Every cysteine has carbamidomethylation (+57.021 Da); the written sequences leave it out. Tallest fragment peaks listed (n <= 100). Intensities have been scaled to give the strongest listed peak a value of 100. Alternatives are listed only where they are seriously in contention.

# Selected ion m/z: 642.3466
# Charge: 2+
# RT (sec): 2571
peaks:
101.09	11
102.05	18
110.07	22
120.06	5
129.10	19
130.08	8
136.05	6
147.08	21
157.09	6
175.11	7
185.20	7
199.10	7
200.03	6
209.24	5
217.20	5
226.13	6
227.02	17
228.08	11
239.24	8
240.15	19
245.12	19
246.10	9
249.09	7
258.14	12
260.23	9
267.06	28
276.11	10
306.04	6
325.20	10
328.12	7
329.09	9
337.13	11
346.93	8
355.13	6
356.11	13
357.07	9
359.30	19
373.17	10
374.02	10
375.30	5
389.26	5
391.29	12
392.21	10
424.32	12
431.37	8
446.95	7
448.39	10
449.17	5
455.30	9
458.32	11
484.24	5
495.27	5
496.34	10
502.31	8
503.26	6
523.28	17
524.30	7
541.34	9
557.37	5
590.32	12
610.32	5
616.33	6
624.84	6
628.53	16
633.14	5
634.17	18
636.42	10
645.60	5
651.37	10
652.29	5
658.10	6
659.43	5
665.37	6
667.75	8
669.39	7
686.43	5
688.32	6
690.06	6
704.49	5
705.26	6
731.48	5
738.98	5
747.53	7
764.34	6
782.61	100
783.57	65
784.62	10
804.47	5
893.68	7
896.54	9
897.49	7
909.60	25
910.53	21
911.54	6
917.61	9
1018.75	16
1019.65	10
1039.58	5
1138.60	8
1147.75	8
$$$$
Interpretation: EDEQPQVVVLK 99%
Modifications: none; Precursor error: +1.4 ppm; Intensity explained: 31%; Bond coverage: 7 of 10; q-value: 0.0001; Organism: Homo sapiens; Order not fixed by the main ion series: E1-D2, E3-Q4, P5-Q6
Peak labels: 782.61 is y_7 | 783.57 is y_7 iso1 | 147.08 is y_1 | 129.10 is y_1-H2O | 359.30 is y_3 | 245.12 is b_2 | 102.05 is a_1 | 227.02 is b_2-H2O | 356.11 is b_3-H2O | 458.32 is y_4 | 260.23 is y_2 | 502.31 is b_4 | 557.37 is y_5 | 217.20 is a_2 | 1039.58 is y_9 | 484.24 is b_4-H2O

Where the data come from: This sample is of Homo sapiens origin. enzyme=trypsin. Recorded with HCD fragmentation (instrument: Orbitrap Eclipse). Fragments were measured at unit resolution, so match them within 0.5 m/z.